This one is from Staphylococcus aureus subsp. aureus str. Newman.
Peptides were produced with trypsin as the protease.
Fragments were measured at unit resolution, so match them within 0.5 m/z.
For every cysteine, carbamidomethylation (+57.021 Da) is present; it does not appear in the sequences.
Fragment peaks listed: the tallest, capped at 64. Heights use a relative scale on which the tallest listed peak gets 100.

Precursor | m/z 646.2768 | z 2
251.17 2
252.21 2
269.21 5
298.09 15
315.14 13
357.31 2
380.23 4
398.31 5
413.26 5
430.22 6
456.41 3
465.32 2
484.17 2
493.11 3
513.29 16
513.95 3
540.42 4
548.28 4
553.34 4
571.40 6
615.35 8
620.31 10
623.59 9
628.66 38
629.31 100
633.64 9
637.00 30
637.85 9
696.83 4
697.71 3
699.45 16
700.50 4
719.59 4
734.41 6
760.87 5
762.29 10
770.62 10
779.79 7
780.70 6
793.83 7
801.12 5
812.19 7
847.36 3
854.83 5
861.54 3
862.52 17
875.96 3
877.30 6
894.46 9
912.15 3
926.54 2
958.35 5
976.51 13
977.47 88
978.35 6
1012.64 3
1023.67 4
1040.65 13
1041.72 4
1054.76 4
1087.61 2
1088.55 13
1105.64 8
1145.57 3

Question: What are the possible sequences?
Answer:
#1 WQDYWDENK(+8.01), very strong, 99%

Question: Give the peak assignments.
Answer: 251.17 [y2-18] | 269.21 [y2] | 298.09 [b2-17] | 315.14 [b2] | 380.23 [y3-18] | 398.31 [y3] | 413.26 [b3-17] | 430.22 [b3] | 513.29 [y4] | 553.34 [y8^2] | 637.00 [parent-18^2] | 699.45 [y5] | 700.50 [y5 isotope] | 762.29 [b5-17] | 862.52 [y6] | 894.46 [b6] | 977.47 [y7] | 978.35 [y7 isotope] | 1023.67 [b7] | 1087.61 [y8-18] | 1088.55 [y8-17] | 1105.64 [y8]